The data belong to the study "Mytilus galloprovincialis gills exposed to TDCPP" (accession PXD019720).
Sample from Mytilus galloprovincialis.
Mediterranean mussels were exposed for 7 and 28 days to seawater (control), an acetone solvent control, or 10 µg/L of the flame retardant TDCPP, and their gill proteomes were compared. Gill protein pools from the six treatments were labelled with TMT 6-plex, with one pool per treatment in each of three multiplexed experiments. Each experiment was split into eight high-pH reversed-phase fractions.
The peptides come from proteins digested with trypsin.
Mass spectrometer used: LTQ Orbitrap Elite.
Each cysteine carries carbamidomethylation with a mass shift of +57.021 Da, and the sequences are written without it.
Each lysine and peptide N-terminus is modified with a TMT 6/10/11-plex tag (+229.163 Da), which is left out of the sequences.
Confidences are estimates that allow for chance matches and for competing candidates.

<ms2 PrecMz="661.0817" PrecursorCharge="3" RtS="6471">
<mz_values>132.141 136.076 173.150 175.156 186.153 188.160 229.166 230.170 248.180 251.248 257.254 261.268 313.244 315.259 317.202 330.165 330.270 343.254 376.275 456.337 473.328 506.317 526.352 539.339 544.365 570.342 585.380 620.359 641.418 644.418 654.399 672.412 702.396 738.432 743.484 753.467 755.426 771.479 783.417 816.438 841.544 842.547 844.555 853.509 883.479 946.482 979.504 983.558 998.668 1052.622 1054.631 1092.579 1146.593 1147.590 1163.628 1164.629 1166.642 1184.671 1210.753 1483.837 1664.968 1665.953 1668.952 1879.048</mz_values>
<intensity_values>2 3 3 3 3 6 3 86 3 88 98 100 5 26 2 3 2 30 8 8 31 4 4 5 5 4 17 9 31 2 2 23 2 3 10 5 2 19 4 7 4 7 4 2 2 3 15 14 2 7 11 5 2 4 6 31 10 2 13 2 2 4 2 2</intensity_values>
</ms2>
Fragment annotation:
376.275	y1 +K
473.328	y2 +P
544.365	y3 +A
641.418	y4 +P
998.668	y5 +K
1210.753	y7 +PD
343.254	b1 +I
456.337	b2 +I
585.380	b3 +E
672.412	b4 +S
771.479	b5 +V
983.558	b7 +PD
526.352	y3-H2O
654.399	b4-H2O
753.467	b5-H2O
315.259	a1
644.418	a4
743.484	a5
330.165	IES internal
570.342	PDK internal
738.432	PDKPA internal
230.170	intact tag
Sequence: IIESVPDKPAPK (confidence 0.99)
Molecular formula: C83[13C]12H160N17[15N]3O24 | Calculated mass: 1980.2228 Da | Matched intensity: 42% | Backbone bonds with an ion: 10 of 11 | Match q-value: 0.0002 | Protein: Leucine-rich repeat-containing protein 16 (MGAL_10B003826, A0A8B6BI20) | Measured neutral mass: 1980.223 Da | Order taken from the database: P6-D7